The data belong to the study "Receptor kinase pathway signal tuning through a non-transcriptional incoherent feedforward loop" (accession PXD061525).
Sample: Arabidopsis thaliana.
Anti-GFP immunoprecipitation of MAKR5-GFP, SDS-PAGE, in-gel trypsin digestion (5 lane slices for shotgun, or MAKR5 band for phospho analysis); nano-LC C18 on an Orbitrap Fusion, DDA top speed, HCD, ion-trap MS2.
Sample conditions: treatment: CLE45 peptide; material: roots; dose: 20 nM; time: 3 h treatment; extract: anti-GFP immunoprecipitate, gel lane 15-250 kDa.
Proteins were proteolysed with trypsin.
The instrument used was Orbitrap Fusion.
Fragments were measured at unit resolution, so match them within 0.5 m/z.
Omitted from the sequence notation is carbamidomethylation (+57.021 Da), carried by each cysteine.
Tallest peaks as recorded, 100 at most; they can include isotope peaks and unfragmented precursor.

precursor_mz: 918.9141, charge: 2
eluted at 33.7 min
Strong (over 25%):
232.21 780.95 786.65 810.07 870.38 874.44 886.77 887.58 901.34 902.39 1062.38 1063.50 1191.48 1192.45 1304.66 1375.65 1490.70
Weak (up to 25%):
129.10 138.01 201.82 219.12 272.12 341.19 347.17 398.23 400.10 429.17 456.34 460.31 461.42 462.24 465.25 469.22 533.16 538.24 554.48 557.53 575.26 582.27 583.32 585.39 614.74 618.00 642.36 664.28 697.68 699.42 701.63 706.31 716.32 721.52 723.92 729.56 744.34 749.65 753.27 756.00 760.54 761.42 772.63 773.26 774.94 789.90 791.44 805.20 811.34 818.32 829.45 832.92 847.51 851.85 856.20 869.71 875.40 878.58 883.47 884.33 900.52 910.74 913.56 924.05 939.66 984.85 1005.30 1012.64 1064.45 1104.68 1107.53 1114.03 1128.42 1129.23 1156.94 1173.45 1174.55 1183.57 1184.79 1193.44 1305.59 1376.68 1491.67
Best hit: AM[+15.9949]KDAIEGMNGQDLDGR [0.99]
Modifications: oxidation on M2 | Formula: C72H121N23O29S2 | Monoisotopic mass: 1835.8142 Da | Precursor mass error: -0.3 ppm | Backbone bonds with an ion: 12 of 16 | Stretches of unproven order: G8-M9, G11-Q12, L14-D15, G16-R17
Identified fragments: 1062.38 y10; 1191.48 y11; 810.07 y15(2+); 1192.45 y11 isotope; 1490.70 y14; 232.21 y2; 874.44 y8; 1304.66 y12; 1063.50 y10 isotope; 1375.65 y13; 1305.59 y12 isotope; 760.54 y7; 1491.67 y14 isotope; 1376.68 y13 isotope; 460.31 y4; 533.16 b5; 462.24 b4; 883.47 y16(2+); 875.40 y8 isotope; 219.12 b2; 1174.55 y11-17; 575.26 y5; 461.42 y4 isotope; 1173.45 y11-18